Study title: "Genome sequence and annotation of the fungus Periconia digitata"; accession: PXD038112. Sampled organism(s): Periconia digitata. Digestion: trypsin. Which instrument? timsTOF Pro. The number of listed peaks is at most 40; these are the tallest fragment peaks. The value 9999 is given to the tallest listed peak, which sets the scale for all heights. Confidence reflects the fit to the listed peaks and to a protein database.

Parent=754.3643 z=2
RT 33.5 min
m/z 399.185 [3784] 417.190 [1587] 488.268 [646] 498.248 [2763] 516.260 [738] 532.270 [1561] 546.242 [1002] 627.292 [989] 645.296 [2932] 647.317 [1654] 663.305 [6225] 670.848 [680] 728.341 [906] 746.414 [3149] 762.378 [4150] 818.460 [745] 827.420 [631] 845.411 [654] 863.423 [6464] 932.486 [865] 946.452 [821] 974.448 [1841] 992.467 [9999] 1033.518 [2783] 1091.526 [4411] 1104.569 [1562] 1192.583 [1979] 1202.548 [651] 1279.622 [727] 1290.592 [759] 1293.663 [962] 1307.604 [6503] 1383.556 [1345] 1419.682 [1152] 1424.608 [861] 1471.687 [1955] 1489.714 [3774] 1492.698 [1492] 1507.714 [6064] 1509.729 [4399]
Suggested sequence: TVDTVETVMEDIR
Confidence: 0.99
Elemental formula: C62H106N16O25S
Calculated mass: 1506.7236 Da
Error: -6.3 ppm
Backbone bonds with an ion: 8 of 12
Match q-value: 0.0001
From protein: Vacuolar-sorting protein SNF7 (PDIGIT_LOCUS726, A0A9W4U1I2)
Precursor neutral mass: 1506.714 Da
Termini: one end was not made by the enzyme
Interpreted peaks:
| m/z | ion |
|---|---|
| 399.19 | b4-H2O |
| 417.19 | b4 |
| 488.27 | a5 |
| 498.25 | b5-H2O |
| 516.26 | b5 |
| 532.27 | y4 |
| 627.29 | b6-H2O |
| 645.30 | y5-H2O |
| 663.31 | y5 |
| 728.34 | b7-H2O |
| 762.38 | y6 |
| 827.42 | b8-H2O |
| 845.41 | b8 |
| 863.42 | y7 |
| 974.45 | y8-H2O |
| 992.47 | y8 |
| 1091.53 | y9 |
| 1192.58 | y10 |
| 1290.59 | y11-NH3 |
| 1307.60 | y11 |
| 1507.71 | parent |